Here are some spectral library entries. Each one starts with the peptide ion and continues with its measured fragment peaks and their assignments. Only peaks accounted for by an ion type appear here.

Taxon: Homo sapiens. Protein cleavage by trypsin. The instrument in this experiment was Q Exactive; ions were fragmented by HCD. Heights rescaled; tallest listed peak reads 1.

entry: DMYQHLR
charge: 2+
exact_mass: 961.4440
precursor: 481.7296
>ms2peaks
101.071, 0.14 <immonium Q>
104.053, 0.17 <immonium M>
110.071, 0.29 <immonium H>
112.087, 0.07 <immonium R-NH3>
136.075, 1.00 <immonium Y>
158.092, 0.04 <y1-NH3>
175.118, 0.42 <y1>
219.079, 0.67 <a2>
247.074, 0.20 <b2>
288.202, 0.18 <y2>
292.129, 0.07 <int YQ>
408.234, 0.07 <y3-NH3>
425.261, 0.46 <y3>
536.294, 0.08 <y4-NH3>
553.319, 0.36 <y4>
699.358, 0.11 <y5-NH3>
716.380, 0.63 <y5>
Match confidence: 0.98

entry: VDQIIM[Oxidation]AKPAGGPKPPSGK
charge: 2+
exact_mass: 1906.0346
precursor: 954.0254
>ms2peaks
101.071, 0.25 <immonium Q>
129.102, 0.62 <y1-H2O>
147.112, 0.10 <y1>
315.164, 0.12 <a3>
332.161, 0.08 <int IM[Oxidation]A>
343.160, 0.63 <b3>
347.173, 0.10 <int M[Oxidation]AK>
357.175, 0.23 <int DQI>
371.188, 0.15 <y4-NH3>
388.216, 0.12 <y4>
428.247, 0.08 <a4>
456.243, 0.43 <b4>
467.260, 0.12 <y5-H2O>
470.261, 0.08 <int DQII>
485.270, 1.00 <y5>
508.285, 0.10 <int PAGGPK>
569.327, 0.12 <b5>
992.549, 0.89 <y11>
1120.644, 0.18 <y12>
1191.676, 0.18 <y13>
1274.724, 0.17 <y14-CH4SO>
1338.706, 0.08 <y14>
1387.802, 0.12 <y15-CH4SO>
1422.773, 0.12 <b14>
Match confidence: 0.99